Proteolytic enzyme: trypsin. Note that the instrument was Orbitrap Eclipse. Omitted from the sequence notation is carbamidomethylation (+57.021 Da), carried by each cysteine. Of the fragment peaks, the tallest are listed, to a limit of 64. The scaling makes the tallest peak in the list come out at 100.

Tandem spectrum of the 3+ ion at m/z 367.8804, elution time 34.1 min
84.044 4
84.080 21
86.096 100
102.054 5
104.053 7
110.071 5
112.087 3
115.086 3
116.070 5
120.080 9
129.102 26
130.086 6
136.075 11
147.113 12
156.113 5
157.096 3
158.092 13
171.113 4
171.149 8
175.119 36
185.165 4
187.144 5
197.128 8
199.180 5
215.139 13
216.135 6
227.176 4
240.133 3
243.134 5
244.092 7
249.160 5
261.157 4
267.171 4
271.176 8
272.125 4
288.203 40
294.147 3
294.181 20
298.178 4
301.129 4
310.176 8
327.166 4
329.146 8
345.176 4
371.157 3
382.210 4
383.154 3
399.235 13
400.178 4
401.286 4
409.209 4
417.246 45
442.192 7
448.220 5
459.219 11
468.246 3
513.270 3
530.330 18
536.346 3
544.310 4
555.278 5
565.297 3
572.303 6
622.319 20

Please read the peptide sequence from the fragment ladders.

The precursor ion at m/z 367.8804 carries charge 3+, so its neutral mass is 1100.619 Da.

y series, reading in from the C-terminus, initial value water plus a proton (19.018):
y1 175.119: +156.101 = R
y2 288.203: +113.084 = L/I
y3 417.246: +129.043 = E
y4 530.330: +113.084 = L/I
The last y ion falls 571.30 short of MH+, which corresponds to an unread stretch

Stepping through the b ions from the N-terminus, beginning from a proton (1.007):
b2 216.135: +215.128 = a gap that could be K + S
b3 345.176: +129.041 = E
b4 459.219: +114.043 = N
b5 572.303: +113.084 = L/I

From these steps alone: [gap 215.128]ENLLELR. L is written for L/I.

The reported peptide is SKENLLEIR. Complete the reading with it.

SK weighs 215.127, for the gap of 215.128.
Calculated mass 1100.619 Da; observed 1100.619 Da.

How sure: firm
Fragment matches: 175.119 [y1] | 288.203 [y2] | 417.246 [y3] | 530.330 [y4] | 216.135 [b2] | 345.176 [b3] | 459.219 [b4] | 572.303 [b5] | 158.092 [y1-17] | 271.176 [y2-17] | 399.235 [y3-18] | 327.166 [b3-18] | 442.192 [b4-17] | 555.278 [b5-17] | 544.310 [a5] | 199.180 [internal LL-28] | 215.139 [internal LE-28] | 227.176 [internal LL] | 243.134 [internal LE] | 244.092 [internal EN] | 84.044 [immonium E-18] | 84.080 [immonium K-17] | 86.096 [immonium L/I] | 102.054 [immonium E] | 112.087 [immonium R-17]